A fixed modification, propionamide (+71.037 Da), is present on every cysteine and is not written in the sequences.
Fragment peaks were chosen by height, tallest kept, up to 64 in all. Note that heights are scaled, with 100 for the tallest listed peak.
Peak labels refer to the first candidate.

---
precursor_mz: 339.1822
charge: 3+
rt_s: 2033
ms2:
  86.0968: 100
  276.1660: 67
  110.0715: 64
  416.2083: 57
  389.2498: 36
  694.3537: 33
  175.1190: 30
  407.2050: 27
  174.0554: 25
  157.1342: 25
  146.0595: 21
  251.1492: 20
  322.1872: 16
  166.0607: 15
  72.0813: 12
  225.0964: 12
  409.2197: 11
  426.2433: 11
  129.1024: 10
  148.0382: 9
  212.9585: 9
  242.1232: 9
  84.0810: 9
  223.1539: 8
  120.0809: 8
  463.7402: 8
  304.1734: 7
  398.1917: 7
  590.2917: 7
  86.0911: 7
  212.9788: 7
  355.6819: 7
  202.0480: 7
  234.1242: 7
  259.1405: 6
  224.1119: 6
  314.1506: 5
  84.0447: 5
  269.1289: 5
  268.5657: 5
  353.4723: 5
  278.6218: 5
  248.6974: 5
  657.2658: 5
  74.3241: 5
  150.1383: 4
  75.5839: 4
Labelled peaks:
m/z 86.0968: imm L/I
m/z 110.0715: imm H
m/z 157.1342: a2
m/z 175.1190: y1
m/z 223.1539: int. IH-CO
m/z 225.0964: int. HS
m/z 251.1492: int. IH
m/z 259.1405: y2-NH3
m/z 276.1660: y2
m/z 304.1734: b3-H2O
m/z 314.1506: b5²⁺
m/z 322.1872: b3
m/z 389.2498: y3
m/z 407.2050: y6-H2O²⁺
m/z 409.2197: b4
m/z 416.2083: y6²⁺
m/z 463.7402: y7-H2O²⁺
m/z 590.2917: y4-NH3
m/z 694.3537: y5
Best candidate: AIHSW(+31.99)LTR, probability 90%
Chemical formula: C45H70N14O13
Mass error: +0.1 ppm
Matched intensity: 70%
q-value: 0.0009
Organism: Bos taurus
Order taken from the database: A1-I2

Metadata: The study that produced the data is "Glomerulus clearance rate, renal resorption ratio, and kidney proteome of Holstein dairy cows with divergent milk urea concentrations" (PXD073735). The sample derives from Bos taurus. Experimental condition: strain: German Holstein; material: kidney cortex and medulla; medium: total mixed ration, 15% crude protein. Digestion of the proteins employed trypsin. Instrument used: Q Exactive HF.